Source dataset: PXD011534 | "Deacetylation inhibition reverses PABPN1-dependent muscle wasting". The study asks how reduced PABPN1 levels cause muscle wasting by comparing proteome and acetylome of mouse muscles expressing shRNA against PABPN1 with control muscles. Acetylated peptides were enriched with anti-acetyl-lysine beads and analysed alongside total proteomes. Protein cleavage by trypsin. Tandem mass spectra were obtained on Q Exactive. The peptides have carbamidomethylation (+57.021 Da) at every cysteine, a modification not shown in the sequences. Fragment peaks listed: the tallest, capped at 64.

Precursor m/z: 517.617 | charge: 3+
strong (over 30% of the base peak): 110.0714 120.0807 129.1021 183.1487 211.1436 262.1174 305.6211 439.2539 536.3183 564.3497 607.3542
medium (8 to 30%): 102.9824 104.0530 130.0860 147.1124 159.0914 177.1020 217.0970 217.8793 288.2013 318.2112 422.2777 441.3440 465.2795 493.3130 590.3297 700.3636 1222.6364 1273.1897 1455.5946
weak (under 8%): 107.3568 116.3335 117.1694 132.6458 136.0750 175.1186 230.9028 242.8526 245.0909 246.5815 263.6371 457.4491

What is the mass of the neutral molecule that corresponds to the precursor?
Multiplying (m/z − 1.00728) by 3 gives a neutral mass of 1549.829 Da.

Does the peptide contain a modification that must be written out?
Modified: yes (carbamylation on K12).

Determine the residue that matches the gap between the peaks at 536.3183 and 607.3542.
The observed gap, 71.0359, agrees with the residue mass of alanine (A), 71.0371.

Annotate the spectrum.
y1 +K 147.1124
y2 +K(+43.01) 318.2112
y3 +F 465.2795
y4 +A 536.3183
y5 +A 607.3542
b2 +FN 262.1174
b6 700.3636
y1-H2O 129.1021
y1-NH3 130.0860
y5-NH3 590.3297
b2-NH3 245.0909
PILD internal 439.2539
immonium M 104.0530
immonium F 120.0807

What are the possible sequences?
FNPILDMLAAFK(+43.01)K (confidence 90%)

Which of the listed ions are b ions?
b2 and b6.

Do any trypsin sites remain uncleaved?
No missed cleavages.

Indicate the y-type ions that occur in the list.
y1, y2, y3, y4 and y5.

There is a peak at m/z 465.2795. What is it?
m/z 465.2795 is labelled y3, which refers to the last 3 residues (FKK), charge 1+.